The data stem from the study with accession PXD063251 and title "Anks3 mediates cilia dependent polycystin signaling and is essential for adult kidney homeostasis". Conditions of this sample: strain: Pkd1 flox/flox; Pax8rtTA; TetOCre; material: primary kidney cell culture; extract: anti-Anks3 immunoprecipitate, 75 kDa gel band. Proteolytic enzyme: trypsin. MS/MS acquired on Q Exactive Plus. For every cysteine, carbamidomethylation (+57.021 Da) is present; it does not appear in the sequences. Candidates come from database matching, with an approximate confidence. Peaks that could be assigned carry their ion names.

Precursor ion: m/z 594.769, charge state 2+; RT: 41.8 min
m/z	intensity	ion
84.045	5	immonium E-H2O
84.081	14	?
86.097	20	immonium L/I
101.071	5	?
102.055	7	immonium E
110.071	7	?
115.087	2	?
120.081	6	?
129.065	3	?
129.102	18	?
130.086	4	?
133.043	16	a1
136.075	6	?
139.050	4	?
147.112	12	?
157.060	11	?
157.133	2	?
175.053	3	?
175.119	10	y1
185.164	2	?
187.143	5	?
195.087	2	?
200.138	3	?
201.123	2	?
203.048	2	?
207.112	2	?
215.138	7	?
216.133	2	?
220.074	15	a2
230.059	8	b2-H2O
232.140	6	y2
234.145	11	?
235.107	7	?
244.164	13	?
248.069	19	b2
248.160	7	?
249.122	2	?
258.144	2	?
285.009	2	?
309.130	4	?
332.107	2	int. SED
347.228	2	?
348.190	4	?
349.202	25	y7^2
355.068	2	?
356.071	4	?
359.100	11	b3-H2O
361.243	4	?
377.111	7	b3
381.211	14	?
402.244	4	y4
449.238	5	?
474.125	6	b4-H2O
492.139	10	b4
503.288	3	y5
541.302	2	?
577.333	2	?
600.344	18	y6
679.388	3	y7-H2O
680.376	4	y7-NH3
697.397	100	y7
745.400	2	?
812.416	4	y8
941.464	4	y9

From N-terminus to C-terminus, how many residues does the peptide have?
Length: 11 residues.

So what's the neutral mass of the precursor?
(m/z − 1.00728) × 2 = 1187.523 Da.

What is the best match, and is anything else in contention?
CSEDPPTGIGR (secure, 99%)